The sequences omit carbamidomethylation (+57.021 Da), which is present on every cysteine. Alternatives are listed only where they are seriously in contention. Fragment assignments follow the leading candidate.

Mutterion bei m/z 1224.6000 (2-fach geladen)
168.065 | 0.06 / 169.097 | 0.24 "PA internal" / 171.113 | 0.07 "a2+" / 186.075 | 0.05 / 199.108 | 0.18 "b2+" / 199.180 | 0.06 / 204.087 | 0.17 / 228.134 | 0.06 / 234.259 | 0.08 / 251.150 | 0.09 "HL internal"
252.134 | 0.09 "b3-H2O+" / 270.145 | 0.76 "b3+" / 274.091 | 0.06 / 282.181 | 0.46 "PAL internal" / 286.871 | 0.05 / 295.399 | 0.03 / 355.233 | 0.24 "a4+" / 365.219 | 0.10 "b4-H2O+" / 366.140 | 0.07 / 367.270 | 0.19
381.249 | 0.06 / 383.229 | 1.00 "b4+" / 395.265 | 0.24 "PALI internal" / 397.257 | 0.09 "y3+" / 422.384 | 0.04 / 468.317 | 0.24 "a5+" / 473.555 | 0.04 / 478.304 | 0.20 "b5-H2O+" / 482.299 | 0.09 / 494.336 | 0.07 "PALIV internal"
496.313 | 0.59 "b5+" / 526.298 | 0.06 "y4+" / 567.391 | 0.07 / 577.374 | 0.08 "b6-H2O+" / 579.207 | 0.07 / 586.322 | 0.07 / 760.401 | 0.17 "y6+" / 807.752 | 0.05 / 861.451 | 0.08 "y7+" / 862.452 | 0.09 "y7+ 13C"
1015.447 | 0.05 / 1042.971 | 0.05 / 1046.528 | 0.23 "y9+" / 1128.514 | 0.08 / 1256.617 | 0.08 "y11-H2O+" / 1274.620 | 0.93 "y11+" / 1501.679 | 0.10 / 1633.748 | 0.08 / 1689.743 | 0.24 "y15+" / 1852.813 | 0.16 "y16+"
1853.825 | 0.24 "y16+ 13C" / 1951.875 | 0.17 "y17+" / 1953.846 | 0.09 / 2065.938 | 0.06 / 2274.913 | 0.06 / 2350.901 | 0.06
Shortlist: {"TPALIVYGDQDPMGQTSFEHLK at M+1": "high, 90%"}
PTMs: none | Calculated mass: 2446.1839 Da | Share of listed intensity explained: 78% | Bonds covered: 12 of 21 | Species: Homo sapiens | Observed mass: 2447.185 Da (M+1 peak) | Residues whose order the peaks leave open: T1-P2, G8-D11, P12-M13, G14-Q15, S17-F18, H20-K22

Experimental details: The analysed material came from Homo sapiens. The digesting enzyme was trypsin. Acquired with HCD fragmentation.